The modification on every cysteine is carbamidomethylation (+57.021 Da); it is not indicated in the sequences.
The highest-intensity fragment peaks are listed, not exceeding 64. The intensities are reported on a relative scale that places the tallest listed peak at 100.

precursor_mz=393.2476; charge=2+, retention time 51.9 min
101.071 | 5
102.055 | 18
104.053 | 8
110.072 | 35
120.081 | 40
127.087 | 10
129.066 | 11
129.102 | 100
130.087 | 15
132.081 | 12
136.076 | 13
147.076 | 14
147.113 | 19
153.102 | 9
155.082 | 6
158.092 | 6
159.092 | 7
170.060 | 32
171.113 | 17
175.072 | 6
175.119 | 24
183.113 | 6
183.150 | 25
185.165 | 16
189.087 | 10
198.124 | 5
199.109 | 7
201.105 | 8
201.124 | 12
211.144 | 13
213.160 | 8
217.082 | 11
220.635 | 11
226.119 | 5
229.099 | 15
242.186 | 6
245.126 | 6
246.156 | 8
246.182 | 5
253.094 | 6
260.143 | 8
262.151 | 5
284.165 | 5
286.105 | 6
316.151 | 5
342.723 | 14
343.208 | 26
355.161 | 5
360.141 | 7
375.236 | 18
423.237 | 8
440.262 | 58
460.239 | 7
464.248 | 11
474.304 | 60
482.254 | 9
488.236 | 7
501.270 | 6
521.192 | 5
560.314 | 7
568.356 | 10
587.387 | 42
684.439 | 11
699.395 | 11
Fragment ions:
- 175.12: y(1) +R
- 262.15: y(2) +S
- 375.24: y(3) +I
- 474.30: y(4) +V
- 587.39: y(5) +I
- 684.44: y(6) +P
- 342.72: y(6)^2
- 199.11: b(2) +TP
- 158.09: y(1)-NH3
- 245.13: y(2)-NH3
- 171.11: a(2)
Rank 1: TPIVISR
Probability: 0.99
Backbone bonds with an ion: 6 of 6 | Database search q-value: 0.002 | Protein match: Actin-related protein 2/3 complex subunit 4 (DPMN_120424, A0A9D4GJS2) | Protein positions: 49-55 | Neutral mass: 784.481 Da

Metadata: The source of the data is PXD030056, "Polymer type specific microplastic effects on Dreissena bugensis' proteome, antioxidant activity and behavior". Sample species: Dreissena rostriformis bugensis. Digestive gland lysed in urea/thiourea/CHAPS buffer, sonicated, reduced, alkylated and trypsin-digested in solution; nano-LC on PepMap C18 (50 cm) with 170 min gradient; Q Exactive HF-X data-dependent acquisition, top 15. Sample details: material: digestive gland. The enzyme used for digestion was trypsin. MS instrument: Q Exactive HF-X.